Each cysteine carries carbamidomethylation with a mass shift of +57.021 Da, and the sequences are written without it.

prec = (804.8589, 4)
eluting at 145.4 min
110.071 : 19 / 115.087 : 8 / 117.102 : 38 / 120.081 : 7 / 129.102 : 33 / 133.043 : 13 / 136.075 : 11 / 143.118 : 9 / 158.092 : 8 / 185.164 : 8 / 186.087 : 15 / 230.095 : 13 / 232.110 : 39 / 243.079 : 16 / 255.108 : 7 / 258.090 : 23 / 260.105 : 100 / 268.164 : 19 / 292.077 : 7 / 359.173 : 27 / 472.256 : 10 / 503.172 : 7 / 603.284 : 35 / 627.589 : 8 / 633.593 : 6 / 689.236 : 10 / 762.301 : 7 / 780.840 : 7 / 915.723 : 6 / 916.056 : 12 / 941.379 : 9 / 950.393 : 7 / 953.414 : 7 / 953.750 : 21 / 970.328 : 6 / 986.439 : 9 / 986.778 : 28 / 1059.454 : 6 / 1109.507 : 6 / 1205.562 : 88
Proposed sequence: VCVLGDQQHCDEANANSIPCMNADELKK
Confidence in the match: tentative
Neutral mass: 3215.406 Da
Matched peaks:
- b2, 260.105
- y10, 1205.562
- a2, 232.110
- y10++, 603.284
- y1-H2O, 129.102
- y26+++ isotope, 986.778
- b3, 359.173
- internal PC, 258.090
- y25+++ isotope, 953.750
- immonium H, 110.071
- internal AN, 186.087
- immonium C(cam), 133.043
- internal PC-CO, 230.095
- y24+++ isotope, 916.056
- internal PCMNAD, 689.236
- b4, 472.256
- b17-NH3++, 941.379
- y26+++, 986.439
- internal AN-CO, 158.092
- y25+++, 953.414
- internal PCMN, 503.172
- internal CM, 292.077
- y24+++, 915.723

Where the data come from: Derived from Brugia malayi. Sample conditions: material: whole worms; time: adult male; treatment: PNGase F deglycosylation in 18O water; extract: total tryptic peptides (no enrichment). Digested with trypsin. Analysis was carried out on Q Exactive.